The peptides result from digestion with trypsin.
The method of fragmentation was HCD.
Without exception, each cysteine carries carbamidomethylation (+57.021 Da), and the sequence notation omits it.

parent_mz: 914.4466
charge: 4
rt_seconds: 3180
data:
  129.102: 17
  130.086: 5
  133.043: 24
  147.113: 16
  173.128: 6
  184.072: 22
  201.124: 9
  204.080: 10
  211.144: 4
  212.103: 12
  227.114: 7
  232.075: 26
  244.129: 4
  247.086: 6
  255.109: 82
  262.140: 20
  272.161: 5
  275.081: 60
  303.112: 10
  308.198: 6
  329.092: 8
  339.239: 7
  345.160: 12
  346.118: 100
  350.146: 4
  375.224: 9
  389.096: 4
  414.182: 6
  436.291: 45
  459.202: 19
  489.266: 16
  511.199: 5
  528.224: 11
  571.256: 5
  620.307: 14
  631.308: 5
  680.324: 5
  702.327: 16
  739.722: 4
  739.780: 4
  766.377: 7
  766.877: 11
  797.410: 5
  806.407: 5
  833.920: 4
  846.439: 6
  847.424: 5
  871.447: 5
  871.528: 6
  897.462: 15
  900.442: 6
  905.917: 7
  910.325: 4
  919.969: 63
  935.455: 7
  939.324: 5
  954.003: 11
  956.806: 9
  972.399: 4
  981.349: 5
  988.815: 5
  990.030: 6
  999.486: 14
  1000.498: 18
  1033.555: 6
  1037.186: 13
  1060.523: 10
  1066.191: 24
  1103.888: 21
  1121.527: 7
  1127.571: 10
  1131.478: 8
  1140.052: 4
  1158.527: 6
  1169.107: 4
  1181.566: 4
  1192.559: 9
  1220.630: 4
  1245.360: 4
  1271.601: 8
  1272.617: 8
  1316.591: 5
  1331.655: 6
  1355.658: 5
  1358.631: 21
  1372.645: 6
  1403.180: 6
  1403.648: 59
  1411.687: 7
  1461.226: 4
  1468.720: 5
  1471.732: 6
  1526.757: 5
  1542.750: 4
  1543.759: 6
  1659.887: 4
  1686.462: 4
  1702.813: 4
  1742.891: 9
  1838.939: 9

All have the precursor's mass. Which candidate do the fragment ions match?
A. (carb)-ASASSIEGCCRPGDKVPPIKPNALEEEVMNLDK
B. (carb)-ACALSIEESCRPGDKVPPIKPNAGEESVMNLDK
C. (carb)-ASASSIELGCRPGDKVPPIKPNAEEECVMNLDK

Candidate B. b and y ions that find a matching peak: 7 for A, 23 for B and 7 for C.

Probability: 0.99
Ions assigned: [(346.118, "b3"), (919.969, "y17++"), (275.081, "b2"), (1403.648, "y13"), (436.291, "internal PPIK"), (232.075, "internal CA"), (133.043, "immonium C(cam)"), (1066.191, "y29+++"), (1103.888, "y30+++"), (262.140, "y2"), (459.202, "b4"), (129.102, "y1-H2O"), (147.113, "y1"), (489.266, "y4"), (702.327, "y13++"), (999.486, "y27+++"), (620.307, "y5"), (1037.186, "y28+++"), (345.160, "internal CAL"), (212.103, "internal PN"), (766.877, "y14++ isotope"), (528.224, "b5-H2O"), (204.080, "internal CA-CO"), (1127.571, "y31+++"), (1192.559, "y11"), (375.224, "y3"), (1838.939, "y17"), (201.124, "internal LS"), (766.377, "y14++"), (339.239, "internal PIK"), (935.455, "y8"), (1033.555, "y19++"), (308.198, "internal PPI"), (173.128, "internal LS-CO"), (247.086, "a2"), (806.407, "y7"), (130.086, "y1-NH3"), (272.161, "internal ALS"), (871.447, "y16++"), (244.129, "y2-H2O"), (211.144, "internal PI")]